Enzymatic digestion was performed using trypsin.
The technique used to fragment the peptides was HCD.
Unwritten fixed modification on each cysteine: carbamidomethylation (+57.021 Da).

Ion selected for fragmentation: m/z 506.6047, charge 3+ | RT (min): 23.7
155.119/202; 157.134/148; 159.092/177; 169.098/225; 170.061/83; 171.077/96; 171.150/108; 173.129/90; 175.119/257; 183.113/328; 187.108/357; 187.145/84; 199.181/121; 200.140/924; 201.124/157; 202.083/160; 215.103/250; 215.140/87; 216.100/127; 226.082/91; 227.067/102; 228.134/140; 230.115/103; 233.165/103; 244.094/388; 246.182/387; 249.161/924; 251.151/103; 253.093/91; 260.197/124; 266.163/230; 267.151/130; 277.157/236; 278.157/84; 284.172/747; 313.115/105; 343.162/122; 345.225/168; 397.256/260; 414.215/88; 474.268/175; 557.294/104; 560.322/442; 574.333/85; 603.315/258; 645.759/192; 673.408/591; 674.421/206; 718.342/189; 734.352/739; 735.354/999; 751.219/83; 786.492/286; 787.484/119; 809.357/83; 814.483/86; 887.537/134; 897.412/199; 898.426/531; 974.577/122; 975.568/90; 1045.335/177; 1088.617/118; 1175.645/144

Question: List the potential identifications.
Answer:
#1 VDQSNSTILYIHK, 0.99

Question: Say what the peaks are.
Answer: 187.108: a2, 215.103: b2, 266.163: y2-H2O, 284.172: y2, 343.162: b3, 397.256: y3, 414.215: int YIH, 560.322: y4, 673.408: y5, 786.492: y6, 887.537: y7, 974.577: y8, 1088.617: y9, 1175.645: y10

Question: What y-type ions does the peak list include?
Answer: y2, y3, y4, y5, y6, y7, y8, y9 and y10.